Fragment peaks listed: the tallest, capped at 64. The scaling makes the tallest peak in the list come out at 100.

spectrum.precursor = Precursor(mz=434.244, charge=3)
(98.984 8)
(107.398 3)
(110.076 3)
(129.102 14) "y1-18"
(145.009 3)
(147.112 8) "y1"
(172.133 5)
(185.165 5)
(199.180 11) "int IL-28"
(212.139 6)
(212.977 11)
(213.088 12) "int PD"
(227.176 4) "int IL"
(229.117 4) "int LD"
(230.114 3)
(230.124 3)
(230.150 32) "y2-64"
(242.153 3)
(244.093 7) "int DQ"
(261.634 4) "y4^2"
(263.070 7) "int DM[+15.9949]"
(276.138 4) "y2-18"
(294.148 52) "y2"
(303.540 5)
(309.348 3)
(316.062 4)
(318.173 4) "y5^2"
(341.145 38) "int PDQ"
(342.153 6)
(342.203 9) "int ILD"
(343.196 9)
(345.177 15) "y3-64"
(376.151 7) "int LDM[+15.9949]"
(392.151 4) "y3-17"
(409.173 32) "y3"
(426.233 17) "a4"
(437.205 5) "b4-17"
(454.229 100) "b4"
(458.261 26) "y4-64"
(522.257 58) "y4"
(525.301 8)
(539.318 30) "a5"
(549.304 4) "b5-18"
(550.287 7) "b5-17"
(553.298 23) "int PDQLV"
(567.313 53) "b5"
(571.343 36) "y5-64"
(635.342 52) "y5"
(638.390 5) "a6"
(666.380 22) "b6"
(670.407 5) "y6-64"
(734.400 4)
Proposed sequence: IPDQLVILDM[+15.9949]K (prob. 0.99)
Mods: oxidation on M10; Molecular formula: C58H101N13O18S; Monoisotopic mass: 1299.7108 Da; Cleavages seen: 7 of 10; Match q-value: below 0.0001; Source protein: Transmembrane emp24 domain-containing protein 10 (TMED10, Q5E971); Residues: 117-127; Organism: Bos taurus; Stretches of unproven order: I1-Q4

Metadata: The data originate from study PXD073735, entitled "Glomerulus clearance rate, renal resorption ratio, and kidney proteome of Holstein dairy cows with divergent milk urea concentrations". The origin of the sample is Bos taurus. Experimental condition: strain: German Holstein; material: kidney cortex and medulla; medium: total mixed ration, 15% crude protein. The digesting enzyme was trypsin. Spectrometer: Q Exactive HF.